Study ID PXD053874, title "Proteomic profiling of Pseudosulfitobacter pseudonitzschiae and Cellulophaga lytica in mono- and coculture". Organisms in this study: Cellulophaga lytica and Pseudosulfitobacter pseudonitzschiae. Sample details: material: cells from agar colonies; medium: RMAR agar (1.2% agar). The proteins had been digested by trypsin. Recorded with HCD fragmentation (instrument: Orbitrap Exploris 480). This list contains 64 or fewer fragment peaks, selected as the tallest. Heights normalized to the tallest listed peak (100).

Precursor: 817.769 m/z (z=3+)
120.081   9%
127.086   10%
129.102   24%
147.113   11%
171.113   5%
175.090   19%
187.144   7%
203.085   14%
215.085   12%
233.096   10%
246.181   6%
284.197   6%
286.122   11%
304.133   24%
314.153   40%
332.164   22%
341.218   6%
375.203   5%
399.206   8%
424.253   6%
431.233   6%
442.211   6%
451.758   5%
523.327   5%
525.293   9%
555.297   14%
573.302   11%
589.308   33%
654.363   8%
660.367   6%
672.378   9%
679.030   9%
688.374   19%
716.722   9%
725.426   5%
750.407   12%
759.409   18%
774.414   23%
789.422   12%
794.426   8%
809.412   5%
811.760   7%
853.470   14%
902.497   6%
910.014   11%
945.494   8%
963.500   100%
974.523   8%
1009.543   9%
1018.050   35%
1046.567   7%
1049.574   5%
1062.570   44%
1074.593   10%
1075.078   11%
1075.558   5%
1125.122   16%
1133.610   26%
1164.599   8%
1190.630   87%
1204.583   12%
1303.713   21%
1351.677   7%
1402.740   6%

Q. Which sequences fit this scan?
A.
* AMTISEIKATIQDFKNAASNAVK (0.99)

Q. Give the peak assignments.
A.
ion	m/z
y1+	147.11
y2+	246.18
y7+	660.37
y8+	774.41
y9+	902.50
y9++	451.76
y10+	1049.57
y10++	525.29
y11+	1164.60
y15++	789.42
y16++	853.47
y17++	910.01
y18++	974.52
y19++	1018.05
y20++	1074.59
y21++	1125.12
y21+++	750.41
y22++	1190.63
b2+	203.09
b3+	304.13
b9+	945.49
b10+	1046.57
b13+	1402.74
y1-H2O+	129.10
y19-NH3++	1009.54
b3-H2O+	286.12
b4-H2O+	399.21
a2+	175.09
parent-H2O+++	811.76
internal AV	171.11
imm(F)	120.08
Likely co-fragmented peptide: MTVIGAVFGAVGTAGQR [z=2] - b2+ 233.10, b3+ 332.16, y6+ 589.31, b7+ 672.38, y7+ 688.37, y8+ 759.41, y10+ 963.50, y11+ 1062.57, y12+ 1133.61, y14+ 1303.71